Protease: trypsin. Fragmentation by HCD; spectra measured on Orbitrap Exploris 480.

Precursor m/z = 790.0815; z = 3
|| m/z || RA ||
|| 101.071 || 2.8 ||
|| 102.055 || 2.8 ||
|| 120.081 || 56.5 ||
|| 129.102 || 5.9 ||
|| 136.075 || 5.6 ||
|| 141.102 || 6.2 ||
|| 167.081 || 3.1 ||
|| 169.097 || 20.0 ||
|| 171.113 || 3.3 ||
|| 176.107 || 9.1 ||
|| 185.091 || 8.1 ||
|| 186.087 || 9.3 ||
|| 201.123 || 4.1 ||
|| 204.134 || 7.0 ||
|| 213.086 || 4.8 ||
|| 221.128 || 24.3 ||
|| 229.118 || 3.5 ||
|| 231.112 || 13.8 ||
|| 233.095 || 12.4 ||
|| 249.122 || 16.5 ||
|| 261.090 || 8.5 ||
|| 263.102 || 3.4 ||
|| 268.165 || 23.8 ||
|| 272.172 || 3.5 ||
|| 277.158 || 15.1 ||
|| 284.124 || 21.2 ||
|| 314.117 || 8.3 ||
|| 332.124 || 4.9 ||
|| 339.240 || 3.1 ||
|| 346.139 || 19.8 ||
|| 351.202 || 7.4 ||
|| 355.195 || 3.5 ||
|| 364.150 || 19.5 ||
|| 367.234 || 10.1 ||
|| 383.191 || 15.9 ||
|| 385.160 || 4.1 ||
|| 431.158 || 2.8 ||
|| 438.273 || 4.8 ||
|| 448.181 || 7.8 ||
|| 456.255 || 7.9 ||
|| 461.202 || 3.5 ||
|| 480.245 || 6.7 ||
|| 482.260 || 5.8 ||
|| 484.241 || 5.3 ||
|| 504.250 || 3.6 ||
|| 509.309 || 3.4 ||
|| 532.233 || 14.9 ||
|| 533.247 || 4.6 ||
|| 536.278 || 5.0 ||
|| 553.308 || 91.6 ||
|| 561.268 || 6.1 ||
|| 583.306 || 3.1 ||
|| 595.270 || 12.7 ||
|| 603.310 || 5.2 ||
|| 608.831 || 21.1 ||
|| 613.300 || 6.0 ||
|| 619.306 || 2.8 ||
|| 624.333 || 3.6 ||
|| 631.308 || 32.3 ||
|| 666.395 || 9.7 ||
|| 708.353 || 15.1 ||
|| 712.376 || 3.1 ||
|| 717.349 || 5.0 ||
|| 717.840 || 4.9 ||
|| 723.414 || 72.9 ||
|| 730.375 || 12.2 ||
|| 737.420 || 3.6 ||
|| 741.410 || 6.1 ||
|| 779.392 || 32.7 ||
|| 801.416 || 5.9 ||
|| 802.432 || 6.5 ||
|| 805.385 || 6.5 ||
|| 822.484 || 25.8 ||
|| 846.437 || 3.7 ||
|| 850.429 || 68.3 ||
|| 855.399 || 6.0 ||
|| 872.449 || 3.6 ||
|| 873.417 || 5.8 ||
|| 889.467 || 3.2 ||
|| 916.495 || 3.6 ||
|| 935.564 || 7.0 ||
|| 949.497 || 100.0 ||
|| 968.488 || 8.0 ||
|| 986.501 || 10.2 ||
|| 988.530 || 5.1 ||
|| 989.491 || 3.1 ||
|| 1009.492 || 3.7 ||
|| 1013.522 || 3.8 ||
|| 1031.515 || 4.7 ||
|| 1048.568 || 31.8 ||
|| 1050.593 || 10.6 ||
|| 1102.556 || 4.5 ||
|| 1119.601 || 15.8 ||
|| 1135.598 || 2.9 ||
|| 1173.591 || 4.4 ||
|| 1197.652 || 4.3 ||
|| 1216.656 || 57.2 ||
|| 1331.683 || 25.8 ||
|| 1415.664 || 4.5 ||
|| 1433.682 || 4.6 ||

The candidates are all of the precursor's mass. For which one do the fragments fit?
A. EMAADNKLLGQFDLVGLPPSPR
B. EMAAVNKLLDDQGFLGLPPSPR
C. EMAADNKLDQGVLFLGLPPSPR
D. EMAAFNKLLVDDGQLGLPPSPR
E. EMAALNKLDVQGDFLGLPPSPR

A
Matches (b and y ions) = 16 for A, 8 for B, 9 for C, 8 for D and 9 for E.

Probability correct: 0.99
Explained peaks: y5 = 553.308 | y7 = 723.414 | imm(F) = 120.081 | y8 = 822.484 | int GLP = 268.165 | y5(2+) = 277.158 | a2 = 233.095 | y10 = 1050.593 | b9 = 986.501 | int VGLP = 367.234 | y6 = 666.395 | b2 = 261.090 | b3-H2O = 314.117 | b9-H2O = 968.488 | y4 = 456.255 | int GQFD = 448.181 | y9 = 935.564 | b8-H2O = 855.399 | b8 = 873.417 | y5-NH3 = 536.278 | b13(2+) = 717.349 | b3 = 332.124 | b13 = 1433.682 | b13-H2O = 1415.664 | y11 = 1197.652 | b4-H2O = 385.160 | y2 = 272.172 | imm(Q) = 101.071 | a1 = 102.055
Likely also present: FTDPAVVAAIDEFGK, charge 2, m/z 790.40; its peaks: y2 = 204.134 | b2 = 249.122 | y3 = 351.202 | b3 = 364.150 | b4 = 461.202 | y4 = 480.245 | y5 = 595.270 | b6 = 631.308 | y6 = 708.353 | b7 = 730.375 | y7 = 779.392 | b8 = 801.416 | y8 = 850.429 | b9 = 872.449 | y9 = 949.497 | y10 = 1048.568 | y11 = 1119.601 | y12 = 1216.656 | y13 = 1331.683